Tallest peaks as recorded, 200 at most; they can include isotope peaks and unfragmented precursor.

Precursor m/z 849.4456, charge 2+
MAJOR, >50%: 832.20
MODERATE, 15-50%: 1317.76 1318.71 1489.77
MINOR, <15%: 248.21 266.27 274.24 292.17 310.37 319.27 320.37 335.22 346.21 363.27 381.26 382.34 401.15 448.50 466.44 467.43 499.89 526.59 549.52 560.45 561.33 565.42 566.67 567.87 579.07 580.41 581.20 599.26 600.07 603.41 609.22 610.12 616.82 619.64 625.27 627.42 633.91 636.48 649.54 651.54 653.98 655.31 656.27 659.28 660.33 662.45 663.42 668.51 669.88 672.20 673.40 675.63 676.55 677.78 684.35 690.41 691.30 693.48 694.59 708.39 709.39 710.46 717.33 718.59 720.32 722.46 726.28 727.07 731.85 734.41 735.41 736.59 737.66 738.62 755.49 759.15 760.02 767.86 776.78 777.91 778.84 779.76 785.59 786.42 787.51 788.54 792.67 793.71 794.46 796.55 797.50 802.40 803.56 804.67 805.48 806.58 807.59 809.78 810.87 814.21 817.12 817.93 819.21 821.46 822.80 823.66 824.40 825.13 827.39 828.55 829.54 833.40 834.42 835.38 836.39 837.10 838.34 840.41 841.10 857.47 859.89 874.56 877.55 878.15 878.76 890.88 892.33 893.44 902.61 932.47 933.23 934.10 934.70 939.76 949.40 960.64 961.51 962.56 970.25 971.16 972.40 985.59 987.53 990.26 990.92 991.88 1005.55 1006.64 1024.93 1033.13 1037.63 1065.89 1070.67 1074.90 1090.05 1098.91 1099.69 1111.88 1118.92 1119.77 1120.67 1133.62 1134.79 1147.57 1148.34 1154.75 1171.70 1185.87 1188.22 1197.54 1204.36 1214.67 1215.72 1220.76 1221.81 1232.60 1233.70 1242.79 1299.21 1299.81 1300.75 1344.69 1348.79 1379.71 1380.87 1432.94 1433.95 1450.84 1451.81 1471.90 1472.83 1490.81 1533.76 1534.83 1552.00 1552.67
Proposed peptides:
1. AHGDPTEIAIQVFATK: 99%
Chemical formula: C76H120N20O24; Bonds covered: 12 of 15; Neutral mass: 1696.877 Da; Residues whose order the peaks leave open: G3-D4, P5-T6, T15-K16
Peak identities: y4+ (466.44); y5+ (565.42); y6+ (693.48); y7+ (806.58); y8+ (877.55); y10+ (1119.77); y12+ (1317.76); y14+ (1489.77); y15++ (814.21); b4+ (381.26); b7+ (708.39); b8+ (821.46); b10+ (1005.55); b11+ (1133.62); b12+ (1232.60); b13+ (1379.71); b14+ (1450.84); y12-H2O+ (1299.81); b8-H2O+ (803.56); b4+ M+1 (382.34); y4+ M+1 (467.43); y6+ M+1 (694.59); b7+ M+1 (709.39); b8-H2O+ M+1 (804.67); y7+ M+1 (807.59); b10+ M+1 (1006.64); y10+ M+1 (1120.67); b11+ M+1 (1134.79); b12+ M+1 (1233.70); y12-H2O+ M+1 (1300.75); y12+ M+1 (1318.71); b13+ M+1 (1380.87); b14+ M+1 (1451.81); y14+ M+1 (1490.81)

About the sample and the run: The biological source of the sample is Saccharomyces cerevisiae. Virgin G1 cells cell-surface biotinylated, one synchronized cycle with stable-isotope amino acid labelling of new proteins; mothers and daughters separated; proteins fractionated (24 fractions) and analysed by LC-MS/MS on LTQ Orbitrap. Experimental condition: run type: fraction series; material: mother cells; time: one synchronized cell cycle from virgin G1 cells; fraction: 8. Peptides were produced with trypsin as the protease. Acquired on LTQ Orbitrap. MS2 resolution: low (0.5 m/z tolerance).